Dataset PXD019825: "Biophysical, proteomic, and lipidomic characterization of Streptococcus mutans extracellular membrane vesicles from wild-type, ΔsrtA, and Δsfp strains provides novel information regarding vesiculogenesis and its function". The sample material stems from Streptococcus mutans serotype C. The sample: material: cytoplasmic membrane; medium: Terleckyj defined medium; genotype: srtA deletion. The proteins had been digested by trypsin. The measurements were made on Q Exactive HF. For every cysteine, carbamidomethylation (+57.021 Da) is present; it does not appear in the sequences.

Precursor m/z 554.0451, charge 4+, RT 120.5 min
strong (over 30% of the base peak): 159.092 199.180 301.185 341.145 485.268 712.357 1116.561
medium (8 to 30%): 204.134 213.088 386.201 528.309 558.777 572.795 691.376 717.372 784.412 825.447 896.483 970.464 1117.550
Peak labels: 159.09 immonium W, 204.13 y2, 301.19 y3, 341.15 int. PDQ, 386.20 b4, 485.27 b5, 528.31 y5, 572.80 y10++, 691.38 y6, 784.41 b8
Call: SGIQVIADWVPDQIYNLPGK, 0.90
Molecular formula: C102H157N25O30 | Precursor error: -0.7 ppm | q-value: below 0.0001 | Protein: Glucosyltransferase-S (gtfD, P49331) | Location: 953-972 | Neutral mass: 2212.151 Da | Order not shown by the fragments: S1-Q4, I6-D8, W9-V10, P11-I14, N16-L17, G19-K20